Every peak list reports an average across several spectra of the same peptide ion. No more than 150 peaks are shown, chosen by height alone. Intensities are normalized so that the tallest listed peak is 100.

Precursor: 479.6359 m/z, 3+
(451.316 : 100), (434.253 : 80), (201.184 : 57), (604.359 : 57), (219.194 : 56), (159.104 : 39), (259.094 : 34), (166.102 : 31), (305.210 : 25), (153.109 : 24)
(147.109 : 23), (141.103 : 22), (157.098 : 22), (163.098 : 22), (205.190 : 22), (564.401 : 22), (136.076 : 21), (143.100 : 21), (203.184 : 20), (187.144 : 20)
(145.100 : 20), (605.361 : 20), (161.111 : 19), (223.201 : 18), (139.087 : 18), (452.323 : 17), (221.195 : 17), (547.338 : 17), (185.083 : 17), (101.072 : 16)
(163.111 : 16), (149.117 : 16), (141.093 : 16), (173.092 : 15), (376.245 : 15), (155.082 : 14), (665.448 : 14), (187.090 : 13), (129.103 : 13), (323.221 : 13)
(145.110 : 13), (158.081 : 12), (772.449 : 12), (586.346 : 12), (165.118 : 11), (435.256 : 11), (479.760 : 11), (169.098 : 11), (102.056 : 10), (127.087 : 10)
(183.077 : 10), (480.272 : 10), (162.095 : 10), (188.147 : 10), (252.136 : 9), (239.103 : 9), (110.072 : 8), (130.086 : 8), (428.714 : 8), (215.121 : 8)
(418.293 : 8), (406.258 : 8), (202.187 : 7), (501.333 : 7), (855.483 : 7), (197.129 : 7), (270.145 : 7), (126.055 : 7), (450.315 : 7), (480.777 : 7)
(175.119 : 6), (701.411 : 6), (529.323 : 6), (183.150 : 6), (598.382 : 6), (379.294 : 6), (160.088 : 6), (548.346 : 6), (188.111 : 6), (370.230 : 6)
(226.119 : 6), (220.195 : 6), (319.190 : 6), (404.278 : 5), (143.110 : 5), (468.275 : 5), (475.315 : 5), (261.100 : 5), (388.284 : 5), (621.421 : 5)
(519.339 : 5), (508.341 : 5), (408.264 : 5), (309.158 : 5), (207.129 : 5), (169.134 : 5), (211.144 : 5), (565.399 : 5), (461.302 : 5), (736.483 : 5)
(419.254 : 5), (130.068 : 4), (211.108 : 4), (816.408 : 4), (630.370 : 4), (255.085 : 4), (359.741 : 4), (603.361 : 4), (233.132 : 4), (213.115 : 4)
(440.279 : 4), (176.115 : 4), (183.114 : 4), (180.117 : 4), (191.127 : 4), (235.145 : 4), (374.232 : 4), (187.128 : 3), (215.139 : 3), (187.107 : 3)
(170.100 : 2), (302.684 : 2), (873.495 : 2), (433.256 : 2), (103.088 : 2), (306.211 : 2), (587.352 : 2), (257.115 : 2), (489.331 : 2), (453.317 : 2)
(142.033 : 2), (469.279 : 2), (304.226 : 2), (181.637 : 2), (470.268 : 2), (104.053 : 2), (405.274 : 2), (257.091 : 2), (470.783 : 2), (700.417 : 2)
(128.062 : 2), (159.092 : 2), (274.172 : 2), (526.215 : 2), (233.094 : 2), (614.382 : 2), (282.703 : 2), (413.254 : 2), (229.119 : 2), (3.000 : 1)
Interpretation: [iTRAQ8plex]-EIGPATLK[iTRAQ8plex]
Estimated confidence: 0.99
Molecular formula: C51[13C]14H113N15[15N]2O18
Calculated monoisotopic mass: 1435.8860 Da
Intensity explained: 30%
Bonds covered: 7 of 7
Taxon: Escherichia coli
Residues whose order the peaks leave open: none
Ions assigned:
102.06: imm(E)
226.12: internal GPA
252.14: internal PAT-H2O
270.15: internal PAT
282.70: y2^2
305.21: intact tag
306.21: intact tag+i
359.74: y4-H2O^2
406.26: a1
408.26: y5-H2O^2
434.25: b1
435.26: b1+i
451.32: y1
452.32: y1+i
519.34: a2
529.32: b2-H2O
547.34: b2
548.35: b2+i
564.40: y2
565.40: y2+i
586.35: b3-H2O
587.35: b3-H2O+i
604.36: b3
605.36: b3+i
665.45: y3
701.41: b4
736.48: y4
772.45: b5
855.48: b6-H2O
873.50: b6

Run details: Sample source (organism): Escherichia coli. How were the ions fragmented? By HCD.